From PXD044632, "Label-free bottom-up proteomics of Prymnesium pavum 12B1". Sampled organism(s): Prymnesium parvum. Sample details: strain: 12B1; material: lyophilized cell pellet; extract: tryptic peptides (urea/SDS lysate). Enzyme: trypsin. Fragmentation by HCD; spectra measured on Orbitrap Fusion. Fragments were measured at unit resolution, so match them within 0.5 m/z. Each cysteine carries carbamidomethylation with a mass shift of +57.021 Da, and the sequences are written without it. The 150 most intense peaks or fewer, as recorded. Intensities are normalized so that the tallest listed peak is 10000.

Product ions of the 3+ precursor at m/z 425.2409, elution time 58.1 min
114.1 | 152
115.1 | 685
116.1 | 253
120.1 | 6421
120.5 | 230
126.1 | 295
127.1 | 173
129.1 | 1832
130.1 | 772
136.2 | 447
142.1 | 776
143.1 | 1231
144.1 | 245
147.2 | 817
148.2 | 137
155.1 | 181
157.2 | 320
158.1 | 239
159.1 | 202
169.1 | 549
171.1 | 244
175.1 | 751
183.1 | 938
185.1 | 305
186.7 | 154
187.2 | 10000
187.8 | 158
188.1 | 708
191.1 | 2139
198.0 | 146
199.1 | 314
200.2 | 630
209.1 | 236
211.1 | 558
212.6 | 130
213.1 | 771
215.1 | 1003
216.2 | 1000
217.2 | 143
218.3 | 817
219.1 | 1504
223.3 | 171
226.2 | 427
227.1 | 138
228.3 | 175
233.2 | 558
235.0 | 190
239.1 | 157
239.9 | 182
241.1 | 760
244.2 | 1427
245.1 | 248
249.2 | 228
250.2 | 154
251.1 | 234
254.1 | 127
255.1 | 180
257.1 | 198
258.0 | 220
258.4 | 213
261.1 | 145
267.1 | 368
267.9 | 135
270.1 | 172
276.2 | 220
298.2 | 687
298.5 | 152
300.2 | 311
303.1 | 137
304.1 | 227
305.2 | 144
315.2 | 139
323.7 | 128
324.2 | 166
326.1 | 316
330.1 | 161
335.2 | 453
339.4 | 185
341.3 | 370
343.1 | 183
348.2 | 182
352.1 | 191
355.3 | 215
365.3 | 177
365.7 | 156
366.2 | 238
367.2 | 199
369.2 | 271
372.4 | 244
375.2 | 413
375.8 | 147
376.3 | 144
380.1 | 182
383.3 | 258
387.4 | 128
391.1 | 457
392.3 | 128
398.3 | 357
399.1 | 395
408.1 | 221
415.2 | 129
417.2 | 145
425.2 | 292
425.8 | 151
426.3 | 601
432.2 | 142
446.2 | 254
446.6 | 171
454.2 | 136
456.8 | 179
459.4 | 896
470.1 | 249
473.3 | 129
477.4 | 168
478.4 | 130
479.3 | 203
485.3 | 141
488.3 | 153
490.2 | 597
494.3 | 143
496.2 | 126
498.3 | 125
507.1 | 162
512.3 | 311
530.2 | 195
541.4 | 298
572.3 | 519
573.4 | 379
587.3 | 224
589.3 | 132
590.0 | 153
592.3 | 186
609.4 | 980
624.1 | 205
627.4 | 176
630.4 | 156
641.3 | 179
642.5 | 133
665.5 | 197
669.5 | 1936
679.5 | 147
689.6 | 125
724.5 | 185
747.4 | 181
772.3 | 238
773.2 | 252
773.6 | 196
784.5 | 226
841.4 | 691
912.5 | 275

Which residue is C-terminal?
Residue: lysine (K).

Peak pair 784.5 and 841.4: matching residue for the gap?
Gap of 56.9 observed, consistent with residue mass 57.0 for glycine (G).

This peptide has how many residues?
Length: 12 residues.

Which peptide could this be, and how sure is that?
TIFAGDPLSKPK (confidence 0.99)

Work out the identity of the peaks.
147.2 = y1 | 244.2 = y2 | 372.4 = y3 | 459.4 = y4 | 669.5 = y6 | 335.2 = y6^2 | 784.5 = y7 | 841.4 = y8 | 912.5 = y9 | 215.1 = b2 | 490.2 = b5 | 129.1 = y1-H2O | 226.2 = y2-H2O | 355.3 = y3-NH3 | 187.2 = a2 | 120.1 = immonium F

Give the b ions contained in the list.
b2 and b5.